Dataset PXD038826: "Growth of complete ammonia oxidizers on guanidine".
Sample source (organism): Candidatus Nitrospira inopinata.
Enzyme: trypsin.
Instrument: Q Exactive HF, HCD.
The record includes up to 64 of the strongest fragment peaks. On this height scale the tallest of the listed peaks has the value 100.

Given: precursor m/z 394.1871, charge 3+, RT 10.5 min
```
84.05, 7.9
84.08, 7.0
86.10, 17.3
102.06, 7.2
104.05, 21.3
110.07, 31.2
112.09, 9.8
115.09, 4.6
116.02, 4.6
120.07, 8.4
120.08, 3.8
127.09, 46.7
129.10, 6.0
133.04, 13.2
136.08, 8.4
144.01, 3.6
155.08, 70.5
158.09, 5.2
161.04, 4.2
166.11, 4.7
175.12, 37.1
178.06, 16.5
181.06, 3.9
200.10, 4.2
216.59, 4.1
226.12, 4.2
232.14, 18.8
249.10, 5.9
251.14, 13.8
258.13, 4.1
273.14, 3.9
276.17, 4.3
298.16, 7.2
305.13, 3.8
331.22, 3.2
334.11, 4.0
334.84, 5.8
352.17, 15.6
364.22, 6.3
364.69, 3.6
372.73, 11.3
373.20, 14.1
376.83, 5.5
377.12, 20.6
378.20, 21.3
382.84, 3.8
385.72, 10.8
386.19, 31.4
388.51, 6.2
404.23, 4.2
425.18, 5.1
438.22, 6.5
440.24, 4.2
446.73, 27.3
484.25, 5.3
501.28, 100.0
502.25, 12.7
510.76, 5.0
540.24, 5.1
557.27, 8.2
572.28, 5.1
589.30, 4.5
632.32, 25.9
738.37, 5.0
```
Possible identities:
1. C[+57.0215]QHYNFRR (99%)
Modified residues: carbamidomethylation on C1; Elemental formula: C50H73N19O13S; Bonds covered: 5 of 7; Source protein: DNA polymerase III subunit gamma/tau (dnaX, A0A0S4KUG3); Position in protein: 170-177; Species: Candidatus Nitrospira; Residues whose order the peaks leave open: Y4-F6
Peak assignments:
| m/z | ion |
|---|---|
| 175.12 | y1 |
| 331.22 | y2 |
| 166.11 | y2²⁺ |
| 378.20 | y5²⁺ |
| 446.73 | y6²⁺ |
| 298.16 | y6³⁺ |
| 510.76 | y7²⁺ |
| 158.09 | y1-NH3 |
| 738.37 | y5-NH3 |
| 438.22 | y6-NH3²⁺ |
| 502.25 | y7-NH3²⁺ |
| 133.04 | a1 |
| 388.51 | parent-NH3³⁺ |
| 425.18 | internal-YNF |
| 84.05 | imm. Q-NH3 |
| 110.07 | imm. H |
| 112.09 | imm. R-NH3 |
| 120.08 | imm. F |
| 136.08 | imm. Y |